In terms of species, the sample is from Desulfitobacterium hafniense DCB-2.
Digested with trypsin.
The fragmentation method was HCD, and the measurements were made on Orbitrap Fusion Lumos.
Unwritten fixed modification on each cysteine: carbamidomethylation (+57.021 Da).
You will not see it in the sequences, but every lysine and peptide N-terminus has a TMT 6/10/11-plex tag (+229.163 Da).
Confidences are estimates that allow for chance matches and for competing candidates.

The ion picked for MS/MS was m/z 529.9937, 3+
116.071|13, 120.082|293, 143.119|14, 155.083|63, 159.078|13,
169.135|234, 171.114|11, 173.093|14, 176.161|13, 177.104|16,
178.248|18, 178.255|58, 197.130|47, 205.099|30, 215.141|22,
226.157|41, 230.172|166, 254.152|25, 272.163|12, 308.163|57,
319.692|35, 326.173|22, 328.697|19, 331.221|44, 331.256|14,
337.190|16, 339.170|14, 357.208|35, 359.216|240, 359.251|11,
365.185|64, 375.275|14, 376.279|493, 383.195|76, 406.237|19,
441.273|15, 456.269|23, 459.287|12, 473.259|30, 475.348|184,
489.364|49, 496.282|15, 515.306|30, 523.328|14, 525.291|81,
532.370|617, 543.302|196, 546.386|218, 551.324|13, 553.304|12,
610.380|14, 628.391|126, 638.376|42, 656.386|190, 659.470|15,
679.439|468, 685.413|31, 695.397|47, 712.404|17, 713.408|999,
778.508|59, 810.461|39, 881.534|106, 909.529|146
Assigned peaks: 376.279 -> y1, 475.348 -> y2, 532.370 -> y3, 679.439 -> y4, 778.508 -> y5, 359.216 -> b1, 456.269 -> b2, 543.302 -> b3, 656.386 -> b4, 713.408 -> b5, 810.461 -> b6, 909.529 -> b7, 359.251 -> y1-17, 525.291 -> b3-18, 638.376 -> b4-18, 695.397 -> b5-18, 331.221 -> a1, 515.306 -> a3, 628.391 -> a4, 685.413 -> a5, 881.534 -> a7, 143.119 -> LG-28 internal, 155.083 -> GP internal, 169.135 -> PV-28 internal, 171.114 -> LG internal, 177.104 -> FG-28 internal, 197.130 -> PV internal, 205.099 -> FG internal, 254.152 -> GPV internal, 551.324 -> PSLGPV internal, 120.082 -> F immonium, 230.172 -> tag ion
Leading candidate: EPSLGPVFGVK
Reliability: 0.99
Modifications: only the fixed ones | Calculated mass: 1586.9438 Da | Mass error: +9.7 ppm | Matched intensity: 84% | Cleavages seen: 10 of 10 | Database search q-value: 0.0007 | Source protein: Formate--tetrahydrofolate ligase 2 (fhs2, Q24ZZ8) | Location: 97-107 | Observed mass: 1586.959 Da | Stretches of unproven order: none